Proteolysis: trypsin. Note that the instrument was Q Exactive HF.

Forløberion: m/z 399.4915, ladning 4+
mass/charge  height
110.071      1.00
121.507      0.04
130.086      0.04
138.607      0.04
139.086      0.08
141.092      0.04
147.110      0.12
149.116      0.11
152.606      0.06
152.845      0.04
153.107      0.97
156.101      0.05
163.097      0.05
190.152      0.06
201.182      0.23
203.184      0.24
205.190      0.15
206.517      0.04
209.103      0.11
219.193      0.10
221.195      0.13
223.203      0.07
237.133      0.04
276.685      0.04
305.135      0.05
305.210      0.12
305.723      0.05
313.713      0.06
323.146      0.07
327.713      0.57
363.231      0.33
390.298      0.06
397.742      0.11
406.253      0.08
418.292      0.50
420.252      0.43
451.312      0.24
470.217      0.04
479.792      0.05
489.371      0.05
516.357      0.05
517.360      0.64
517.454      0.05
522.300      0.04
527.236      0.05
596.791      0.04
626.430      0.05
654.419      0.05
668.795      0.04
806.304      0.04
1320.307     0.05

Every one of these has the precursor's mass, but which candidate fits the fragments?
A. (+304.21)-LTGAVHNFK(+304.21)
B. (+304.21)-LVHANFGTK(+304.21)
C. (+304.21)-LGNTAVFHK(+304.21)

Answer: B, (+304.21)-LVHANFGTK(+304.21). For the b and y ions, the match counts are 2 for A, 9 for B and 2 for C.

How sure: 99%
Labelled peaks: y1 = 451.312, y2^2+ = 276.685, b1 = 418.292, b2 = 517.360, b3 = 654.419, b3^2+ = 327.713, b4^2+ = 363.231, b5^2+ = 420.252, b7^2+ = 522.300, a1 = 390.298, a2 = 489.371, a3 = 626.430, internal-HA = 209.103, internal-VH = 237.133, internal-HAN = 323.146, imm(H) = 110.071, tag ion = 305.210